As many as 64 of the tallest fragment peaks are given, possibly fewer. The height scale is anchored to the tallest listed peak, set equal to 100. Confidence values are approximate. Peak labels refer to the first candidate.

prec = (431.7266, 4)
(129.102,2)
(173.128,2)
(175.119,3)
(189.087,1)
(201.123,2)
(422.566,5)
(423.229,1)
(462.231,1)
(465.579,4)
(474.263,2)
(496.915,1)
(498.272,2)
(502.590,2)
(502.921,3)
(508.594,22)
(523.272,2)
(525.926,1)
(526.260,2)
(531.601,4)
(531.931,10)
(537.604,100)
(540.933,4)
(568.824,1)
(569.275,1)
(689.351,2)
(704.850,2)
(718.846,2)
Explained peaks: 175.12 is y1; 474.26 is y4; 498.27 is y8^2; 422.57 is y10^3; 465.58 is y11^3; 508.59 is y12^3; 537.60 is y13^3; 201.12 is b2; 718.85 is b12^2; 689.35 is y11-17^2; 173.13 is a2
Rank 1: LSEENRHLRDEGLR
ID confidence: high
PTMs: none | Calculated mass: 1722.8761 Da | Matched intensity: 79% | Bonds covered: 8 of 13 | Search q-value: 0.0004 | Protein: Vesicle-associated membrane protein-associated protein A (Vapa, Q9WV55) | Species: Mus musculus

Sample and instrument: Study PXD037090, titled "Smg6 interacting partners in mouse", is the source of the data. The analysed material came from Mus musculus. Recorded for this sample: material: chromatoid body from testis; genotype: Smg6 germ-cell conditional knockout (Ngn3-Cre); extract: DDX4 immunoprecipitation (chromatoid body isolation). The protease used was trypsin. Instrument and fragmentation method: LTQ Orbitrap Elite, HCD.